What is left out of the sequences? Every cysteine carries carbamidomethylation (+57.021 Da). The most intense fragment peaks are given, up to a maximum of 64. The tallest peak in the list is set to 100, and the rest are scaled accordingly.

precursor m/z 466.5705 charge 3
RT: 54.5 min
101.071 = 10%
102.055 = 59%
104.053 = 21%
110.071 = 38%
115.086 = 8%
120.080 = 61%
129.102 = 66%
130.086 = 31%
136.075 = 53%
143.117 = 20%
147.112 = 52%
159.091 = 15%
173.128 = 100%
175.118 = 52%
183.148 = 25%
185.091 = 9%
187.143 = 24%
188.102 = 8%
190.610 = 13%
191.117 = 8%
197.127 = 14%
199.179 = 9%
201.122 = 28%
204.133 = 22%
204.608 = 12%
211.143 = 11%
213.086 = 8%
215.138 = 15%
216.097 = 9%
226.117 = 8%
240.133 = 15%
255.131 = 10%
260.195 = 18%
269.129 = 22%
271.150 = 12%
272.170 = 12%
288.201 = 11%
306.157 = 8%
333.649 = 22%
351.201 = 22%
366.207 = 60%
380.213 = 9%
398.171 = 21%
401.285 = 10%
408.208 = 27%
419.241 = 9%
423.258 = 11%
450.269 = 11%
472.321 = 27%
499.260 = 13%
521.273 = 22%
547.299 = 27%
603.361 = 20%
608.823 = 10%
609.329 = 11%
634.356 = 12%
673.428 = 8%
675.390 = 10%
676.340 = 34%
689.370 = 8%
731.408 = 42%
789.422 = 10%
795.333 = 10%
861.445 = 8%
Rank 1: RNHEEEMALLR - confident
Modifications: none
Calculated mass: 1396.6881 Da
Share of listed intensity explained: 27%
Cleavages seen: 9 of 10
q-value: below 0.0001
Precursor neutral mass: 1396.690 Da
Residues whose order the peaks leave open: R1-N2
Ion assignments:
- immonium E, 102.055
- y1+, 175.118
- immonium H, 110.071
- b3+, 408.208
- y4+, 472.321
- b5++, 333.649
- b4++, 269.129
- b6++, 398.171
- immonium M, 104.053
- y5+, 603.361
- b2+, 271.150
- b3++, 204.608
- y2+, 288.201
- y3+, 401.285
- b6+, 795.333
- a3+, 380.213
- y7+, 861.445

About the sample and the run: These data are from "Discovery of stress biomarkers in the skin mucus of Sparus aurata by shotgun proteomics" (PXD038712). The sample under study is from Sparus aurata. Conditions of this sample: material: skin mucus; treatment: hypoxia. The peptides come from proteins digested with trypsin. Spectra from Q Exactive.